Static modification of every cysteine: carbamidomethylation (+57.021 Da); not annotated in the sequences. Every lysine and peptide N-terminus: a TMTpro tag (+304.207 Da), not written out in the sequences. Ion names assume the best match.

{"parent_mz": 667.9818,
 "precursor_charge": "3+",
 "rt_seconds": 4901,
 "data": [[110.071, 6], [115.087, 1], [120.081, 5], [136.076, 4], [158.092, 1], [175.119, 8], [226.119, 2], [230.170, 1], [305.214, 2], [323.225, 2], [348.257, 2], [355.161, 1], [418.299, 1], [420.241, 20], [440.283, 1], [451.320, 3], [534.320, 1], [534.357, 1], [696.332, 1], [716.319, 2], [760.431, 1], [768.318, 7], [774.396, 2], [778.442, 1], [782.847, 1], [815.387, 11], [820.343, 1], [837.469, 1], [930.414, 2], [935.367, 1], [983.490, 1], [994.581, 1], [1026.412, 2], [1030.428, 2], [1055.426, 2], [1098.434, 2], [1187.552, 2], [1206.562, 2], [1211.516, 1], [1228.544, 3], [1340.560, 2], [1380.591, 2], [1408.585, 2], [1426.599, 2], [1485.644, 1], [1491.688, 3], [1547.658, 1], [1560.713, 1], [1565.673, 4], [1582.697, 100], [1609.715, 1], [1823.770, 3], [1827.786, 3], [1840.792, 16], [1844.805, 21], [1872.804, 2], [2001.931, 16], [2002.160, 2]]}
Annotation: y1 +R at 175.119; y5 at 716.319; y6 +V at 815.387; y7 +D at 930.414; y9 +LY at 1206.562; y11 +QE[Cation:Na] at 1485.644; y12 +P at 1582.697; b1 +D at 420.241; b7 at 1187.552; b10 +VYC at 1609.715; y1-NH3 at 158.092; y10-NH3 at 1340.560; y12-NH3 at 1565.673; y12-H2O^2 at 782.847; precursor at 2001.931; int(PQ) at 226.119; int(PQE[Cation:Na]LYD) at 768.318; imm(F) at 120.081; imm(Y) at 136.076; whole tag at 305.214
Peptide matches:
  DPQELYDVYCFAR plus a sodium ion in place of a proton (+21.982 Da), site not determined (probable, 90%)
Taxon: Rattus norvegicus

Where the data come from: Sample: Rattus norvegicus. Experimental condition: material: hippocampus; time: aged (70 weeks old at start); tmt mix: ethanol gavage and water gavage rats; fraction: 20. Protease for the digest: trypsin. Instrument: Q Exactive HF.